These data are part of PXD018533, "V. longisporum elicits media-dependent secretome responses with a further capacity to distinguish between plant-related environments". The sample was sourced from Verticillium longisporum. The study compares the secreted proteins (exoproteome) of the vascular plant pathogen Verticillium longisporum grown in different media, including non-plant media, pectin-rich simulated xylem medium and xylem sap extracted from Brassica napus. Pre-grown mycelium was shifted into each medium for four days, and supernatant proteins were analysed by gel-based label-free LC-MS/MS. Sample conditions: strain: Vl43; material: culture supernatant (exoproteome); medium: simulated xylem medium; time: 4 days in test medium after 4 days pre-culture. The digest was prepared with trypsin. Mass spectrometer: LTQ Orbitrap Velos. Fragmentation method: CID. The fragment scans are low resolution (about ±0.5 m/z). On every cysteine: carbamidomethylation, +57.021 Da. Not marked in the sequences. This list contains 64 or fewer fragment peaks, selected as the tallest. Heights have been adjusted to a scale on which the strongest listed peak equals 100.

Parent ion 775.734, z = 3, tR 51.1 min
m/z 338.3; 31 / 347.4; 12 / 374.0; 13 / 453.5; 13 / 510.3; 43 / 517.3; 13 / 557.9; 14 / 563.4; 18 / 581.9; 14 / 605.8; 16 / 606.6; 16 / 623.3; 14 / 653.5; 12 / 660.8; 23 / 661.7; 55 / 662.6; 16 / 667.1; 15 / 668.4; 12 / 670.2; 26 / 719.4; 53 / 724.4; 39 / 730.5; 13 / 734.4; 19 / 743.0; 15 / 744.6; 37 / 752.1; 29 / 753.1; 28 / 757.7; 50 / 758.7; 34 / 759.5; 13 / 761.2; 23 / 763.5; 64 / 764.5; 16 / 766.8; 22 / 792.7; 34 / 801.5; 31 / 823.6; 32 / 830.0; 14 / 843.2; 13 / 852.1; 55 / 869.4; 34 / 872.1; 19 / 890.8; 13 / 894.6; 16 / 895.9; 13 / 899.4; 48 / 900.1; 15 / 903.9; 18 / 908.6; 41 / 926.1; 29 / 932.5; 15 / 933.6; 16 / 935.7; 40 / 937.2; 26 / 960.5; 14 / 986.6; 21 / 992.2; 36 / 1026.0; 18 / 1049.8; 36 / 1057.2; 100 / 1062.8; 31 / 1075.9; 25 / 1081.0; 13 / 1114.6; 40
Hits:
- LVDFIRPDGTPQYVTIGDYR: 0.99
Chemical formula: C106H161N27O32 | Monoisotopic mass: 2324.1801 Da | Share of listed intensity explained: 39% | Backbone bonds with an ion: 12 of 19 | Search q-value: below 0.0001 | Order taken from the database: L1-V2, D3-F4, P7-P11, Y19-R20
Annotation: 338.3: y2, 510.3: y4, 557.9: b10++ or y9++, 606.6: y10++ or b11++, 623.3: y5, 724.4: y6, 743.0: y13++ or b13-H2O++, 744.6: b6, 752.1: b13++, 801.5: b14++, 823.6: y7, 843.2: b15-H2O++, 852.1: b15++, 869.4: y15++, 908.6: b16++, 926.1: y16++, 937.2: b17++, 986.6: y8, 1057.2: y18++, 1114.6: y9